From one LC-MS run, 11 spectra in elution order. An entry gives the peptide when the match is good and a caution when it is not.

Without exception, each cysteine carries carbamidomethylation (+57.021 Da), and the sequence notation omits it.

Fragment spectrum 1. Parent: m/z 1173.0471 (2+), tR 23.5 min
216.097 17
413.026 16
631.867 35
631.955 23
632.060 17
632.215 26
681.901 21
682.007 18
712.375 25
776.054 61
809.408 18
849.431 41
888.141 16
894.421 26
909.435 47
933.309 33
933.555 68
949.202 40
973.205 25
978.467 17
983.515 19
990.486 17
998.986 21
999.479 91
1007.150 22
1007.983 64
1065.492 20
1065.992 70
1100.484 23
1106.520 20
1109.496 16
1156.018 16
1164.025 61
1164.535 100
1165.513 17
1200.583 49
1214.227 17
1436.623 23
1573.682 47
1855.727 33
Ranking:
1. SQN(deam)QVTIHSQDQEHGHKENK - 85%
2. SQNQ(deam)VTIHSQDQEHGHKENK - 5%
The site of the modification is ambiguous.
Molecular formula: C95H149N33O37 | Bonds covered: 9 of 19 | Order not shown by the fragments: S1-Q2, Q4-V5, T6-I7, S9-D11, G15-K20
Fragment annotation, taking the likeliest candidate: b2 216.097, y6 712.375, y7 849.431, y15(2+) 894.421, b8 909.435, y8 978.467, y17-H2O(2+) 998.986, y17-NH3(2+) 999.479, y17(2+) 1007.983, y18(2+) 1065.492, y9 1106.520, parent-H2O(2+) 1164.025, parent-NH3(2+) 1164.535, y12 1436.623, y13 1573.682

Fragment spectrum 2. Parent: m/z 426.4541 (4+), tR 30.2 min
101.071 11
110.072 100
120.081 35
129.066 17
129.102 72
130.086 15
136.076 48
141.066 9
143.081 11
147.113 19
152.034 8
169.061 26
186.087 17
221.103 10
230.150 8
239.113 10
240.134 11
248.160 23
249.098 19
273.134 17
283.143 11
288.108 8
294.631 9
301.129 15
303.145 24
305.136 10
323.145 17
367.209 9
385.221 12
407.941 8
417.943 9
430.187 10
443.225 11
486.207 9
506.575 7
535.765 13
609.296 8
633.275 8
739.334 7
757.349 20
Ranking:
1. GQHYFGQKDQ(deam)QHTK - 60%
2. GQHYFGQKDQQ(deam)HTK - 40%
The site of the modification is ambiguous.
Fragment annotation, taking the likeliest candidate: imm Q 101.071, imm H 110.072, imm F 120.081, y1-H2O 129.102, y1-NH3 130.086, imm Y 136.076, y1 147.113, b2-NH3 169.061, b2 186.087, int HT-H2O 221.103, y2-H2O 230.150, int HT 239.113, y2 248.160, int HY-CO 273.134, int HY 301.129, b3-H2O 305.136, b3 323.145, y3-H2O 367.209, y3 385.221, y7(2+) 443.225, b4 486.207, y12(3+) 506.575, y9(2+) 535.765, y10(2+) 609.296, b5 633.275, y6-H2O 739.334, y6 757.349

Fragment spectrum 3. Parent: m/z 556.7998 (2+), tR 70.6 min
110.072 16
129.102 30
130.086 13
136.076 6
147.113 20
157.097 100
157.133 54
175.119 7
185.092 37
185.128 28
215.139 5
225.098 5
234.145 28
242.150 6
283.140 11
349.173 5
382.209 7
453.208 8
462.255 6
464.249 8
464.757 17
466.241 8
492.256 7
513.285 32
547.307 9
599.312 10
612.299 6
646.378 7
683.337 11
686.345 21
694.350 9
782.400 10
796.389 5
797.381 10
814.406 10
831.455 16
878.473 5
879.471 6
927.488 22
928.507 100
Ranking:
1. AILQSHIDSK via the M+1 peak - 90%
Molecular formula: C48H82N14O16 | Bonds covered: 8 of 9 | Order not shown by the fragments: A1-I2
Fragment annotation: imm H 110.072, y1-H2O 129.102, y1-NH3 130.086, y1 147.113, a2 157.133, b2 185.128, y2 234.145, y3 349.173, int SHID 453.208, y4 462.255, y8(2+) 464.249, int LQSH 466.241, parent-H2O(2+) 547.307, y5 599.312, y6 686.345, y7-H2O 796.389, y7-NH3 797.381, y7 814.406, b8 878.473, b8 13C 879.471, y8 927.488

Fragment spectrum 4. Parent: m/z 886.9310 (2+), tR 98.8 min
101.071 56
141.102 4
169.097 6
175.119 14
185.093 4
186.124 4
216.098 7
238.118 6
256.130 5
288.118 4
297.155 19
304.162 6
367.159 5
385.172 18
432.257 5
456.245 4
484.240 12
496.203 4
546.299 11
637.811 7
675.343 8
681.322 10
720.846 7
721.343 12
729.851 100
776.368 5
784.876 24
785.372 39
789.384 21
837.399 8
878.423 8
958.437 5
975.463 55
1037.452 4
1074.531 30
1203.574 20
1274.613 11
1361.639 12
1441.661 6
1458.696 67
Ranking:
1. VSQPSAEVWNENKER - 99%
Molecular formula: C75H117N23O27 | Bonds covered: 13 of 14 | Order not shown by the fragments: S2-Q3
Fragment annotation: imm Q 101.071, b2-H2O 169.097, y1 175.119, int PS 185.093, int SQ 216.098, int PSA-H2O 238.118, int PSA 256.130, int SAE 288.118, b3-H2O 297.155, y2 304.162, int PSAE 385.172, y3 432.257, int PSAEV 484.240, y4 546.299, y10(2+) 637.811, y5 675.343, y11(2+) 681.322, y12-H2O(2+) 720.846, y12-NH3(2+) 721.343, y12(2+) 729.851, y13-H2O(2+) 784.876, y13-NH3(2+) 785.372, y6 789.384, y14(2+) 837.399, parent-NH3(2+) 878.423, y7-NH3 958.437, y7 975.463, y8 1074.531, y9 1203.574, y10 1274.613, y11 1361.639, y12-NH3 1441.661, y12 1458.696

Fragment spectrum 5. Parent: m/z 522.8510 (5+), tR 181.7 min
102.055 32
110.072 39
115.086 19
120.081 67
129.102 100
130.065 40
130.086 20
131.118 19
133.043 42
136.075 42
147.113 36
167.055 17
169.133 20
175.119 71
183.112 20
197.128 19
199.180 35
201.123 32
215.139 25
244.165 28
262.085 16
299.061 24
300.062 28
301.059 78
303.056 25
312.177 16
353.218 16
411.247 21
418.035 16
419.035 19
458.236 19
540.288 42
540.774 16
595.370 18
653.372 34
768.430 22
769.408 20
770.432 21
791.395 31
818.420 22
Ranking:
1. SKPVPCACEPDFHDGFLLEVHR - 90%
Molecular formula: C115H172N32O34S2 | Bonds covered: 6 of 21 | Order not shown by the fragments: S1-E9, P10-L17
Fragment annotation: imm E 102.055, imm H 110.072, imm F 120.081, imm C(cam) 133.043, y1 175.119, y2 312.177, y3 411.247, y4 540.288, y5 653.372, y13(2+) 791.395

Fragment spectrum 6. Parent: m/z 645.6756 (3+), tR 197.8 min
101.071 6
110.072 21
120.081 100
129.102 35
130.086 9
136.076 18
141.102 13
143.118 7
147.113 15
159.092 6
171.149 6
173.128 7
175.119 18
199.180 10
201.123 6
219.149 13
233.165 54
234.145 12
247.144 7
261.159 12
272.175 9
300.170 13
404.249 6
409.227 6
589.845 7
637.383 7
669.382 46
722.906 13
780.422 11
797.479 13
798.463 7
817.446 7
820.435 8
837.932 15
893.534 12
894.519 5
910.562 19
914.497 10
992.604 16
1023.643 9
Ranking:
1. FLDN(deam)GGSGYILKPHFLR - 99%
Molecular formula: C91H135N23O24 | Bonds covered: 8 of 16 | Order not shown by the fragments: F1-L2, G5-Y9, P13-L16
Fragment annotation: imm H 110.072, imm F 120.081, imm Y 136.076, y1 175.119, a2 233.165, b2 261.159, y5 669.382, y13(2+) 722.906, y14(2+) 780.422, y6 797.479, y15(2+) 837.932, y7-NH3 893.534, y7 910.562, y8 1023.643

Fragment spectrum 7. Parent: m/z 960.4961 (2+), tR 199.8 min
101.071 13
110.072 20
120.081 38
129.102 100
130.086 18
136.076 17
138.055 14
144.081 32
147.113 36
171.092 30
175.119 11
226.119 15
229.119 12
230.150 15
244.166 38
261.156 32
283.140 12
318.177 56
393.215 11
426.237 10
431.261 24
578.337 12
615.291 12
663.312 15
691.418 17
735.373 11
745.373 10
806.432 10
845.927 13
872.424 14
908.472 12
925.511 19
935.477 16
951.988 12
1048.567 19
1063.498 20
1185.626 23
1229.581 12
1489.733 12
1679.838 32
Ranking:
1. TKYDNLHLEDLFIGNK - 99%
Molecular formula: C87H134N22O27 | Bonds covered: 10 of 15 | Order not shown by the fragments: T1-K2, D4-L6, E9-D10, L11-F12
Fragment annotation: imm H 110.072, imm F 120.081, y1-H2O 129.102, y1-NH3 130.086, imm Y 136.076, y1 147.113, int DL 229.119, b2 230.150, y2 261.156, y3 318.177, b3 393.215, y4 431.261, b10(2+) 615.291, y6 691.418, b6 735.373, b12(2+) 745.373, y14(2+) 845.927, b7 872.424, y8 935.477, parent-NH3(2+) 951.988, y9 1048.567, y10 1185.626, b10 1229.581, b12 1489.733

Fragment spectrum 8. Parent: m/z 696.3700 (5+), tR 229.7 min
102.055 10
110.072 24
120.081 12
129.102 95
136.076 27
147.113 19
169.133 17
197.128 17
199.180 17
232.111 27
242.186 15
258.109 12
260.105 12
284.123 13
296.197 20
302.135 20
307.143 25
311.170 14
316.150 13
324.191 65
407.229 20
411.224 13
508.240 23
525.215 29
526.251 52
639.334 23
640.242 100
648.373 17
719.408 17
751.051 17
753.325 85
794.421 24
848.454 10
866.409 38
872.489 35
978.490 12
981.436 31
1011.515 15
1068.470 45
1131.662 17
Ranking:
1. LKPVNSEETVLQALHQYNLQYHPLILECK - 60%
2. something unlisted - 40%
Fragment annotation: imm E 102.055, imm H 110.072, y1-H2O 129.102, imm Y 136.076, y1 147.113, b2 242.186, y2 307.143, y19(3+) 794.421, y7 872.489, y15(2+) 978.490

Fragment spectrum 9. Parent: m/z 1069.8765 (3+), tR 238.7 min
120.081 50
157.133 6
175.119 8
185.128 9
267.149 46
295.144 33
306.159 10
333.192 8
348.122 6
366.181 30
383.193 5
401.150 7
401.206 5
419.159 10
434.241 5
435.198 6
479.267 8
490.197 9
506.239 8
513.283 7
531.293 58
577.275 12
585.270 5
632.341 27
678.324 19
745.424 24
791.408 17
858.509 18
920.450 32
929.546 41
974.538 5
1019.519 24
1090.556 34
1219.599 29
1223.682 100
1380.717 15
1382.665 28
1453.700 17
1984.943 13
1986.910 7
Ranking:
1. ERISPRTPASKIASEMAYEAVELTAAEMR - 99%
Molecular formula: C136H227N39O46S2 | Bonds covered: 14 of 28 | Order not shown by the fragments: E1-K11, I12-M16
Fragment annotation: int IA-CO 157.133, y1 175.119, int IA 185.128, y2 306.159, int SEM 348.122, int IASE 401.206, int ASEM 419.159, y3 435.198, y4 506.239, y5 577.275, y6 678.324, y7 791.408, y8 920.450, y9 1019.519, y10 1090.556, y11 1219.599, b11 1223.682, y12 1382.665, y13 1453.700, y18 1984.943

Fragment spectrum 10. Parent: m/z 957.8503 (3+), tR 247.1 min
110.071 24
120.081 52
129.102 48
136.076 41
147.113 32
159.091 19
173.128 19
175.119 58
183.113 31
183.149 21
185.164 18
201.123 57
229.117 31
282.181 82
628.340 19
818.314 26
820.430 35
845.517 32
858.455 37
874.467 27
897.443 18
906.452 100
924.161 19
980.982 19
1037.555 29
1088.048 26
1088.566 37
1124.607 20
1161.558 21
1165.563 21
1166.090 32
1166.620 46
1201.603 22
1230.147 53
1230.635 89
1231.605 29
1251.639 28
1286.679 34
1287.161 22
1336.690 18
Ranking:
1. VTVIGAGVTLHEALEAADHLSQQGISVR - 90%
Molecular formula: C124H207N37O41 | Bonds covered: 11 of 27 | Order not shown by the fragments: V1-T2, G7-V8, H11-D18, H19-L20, S21-V27
Fragment annotation: imm H 110.071, a2 173.128, y1 175.119, b2-H2O 183.113, b2 201.123, b3-H2O 282.181, y8 874.467, y18(2+) 980.982, y19(2+) 1037.555, y20(2+) 1088.048, y10 1124.607, y22(2+) 1166.090, y23(2+) 1201.603, y24(2+) 1230.147, y25(2+) 1286.679

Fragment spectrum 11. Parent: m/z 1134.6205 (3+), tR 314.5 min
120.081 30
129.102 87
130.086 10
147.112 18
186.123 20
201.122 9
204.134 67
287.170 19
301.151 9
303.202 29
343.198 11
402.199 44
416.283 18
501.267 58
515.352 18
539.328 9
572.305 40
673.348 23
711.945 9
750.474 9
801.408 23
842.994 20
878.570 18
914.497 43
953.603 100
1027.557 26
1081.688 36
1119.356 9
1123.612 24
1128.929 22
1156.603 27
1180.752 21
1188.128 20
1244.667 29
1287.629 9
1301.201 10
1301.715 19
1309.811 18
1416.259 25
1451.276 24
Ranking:
1. TGKDVATQILEGELFDFDLEVKPVLEVLVGK - 99%
Molecular formula: C156H253N35O49 | Bonds covered: 20 of 30 | Order not shown by the fragments: T1-K3, G12-D16, F17-D18, P23-E26
Fragment annotation: imm F 120.081, y1-H2O 129.102, y1-NH3 130.086, y1 147.112, y2-H2O 186.123, y2 204.134, b3 287.170, int GKD 301.151, y3 303.202, int KDV 343.198, b4 402.199, y4 416.283, b5 501.267, y5 515.352, b6 572.305, b7 673.348, y13(2+) 711.945, b8 801.408, y15(2+) 842.994, b9 914.497, y9 953.603, b10 1027.557, y10 1081.688, y20(2+) 1123.612, parent-NH3(3+) 1128.929, b11 1156.603, y11 1180.752, y21(2+) 1188.128, y22(2+) 1244.667, y23(2+) 1301.201, y12 1309.811, y26(2+) 1451.276

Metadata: Sample origin: Homo sapiens. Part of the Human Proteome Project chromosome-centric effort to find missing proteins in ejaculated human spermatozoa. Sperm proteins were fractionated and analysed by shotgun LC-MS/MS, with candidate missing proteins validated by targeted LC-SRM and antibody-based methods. The sample: material: ejaculated spermatozoa. Protease for the digest: trypsin. MS2 fragmentation method: HCD.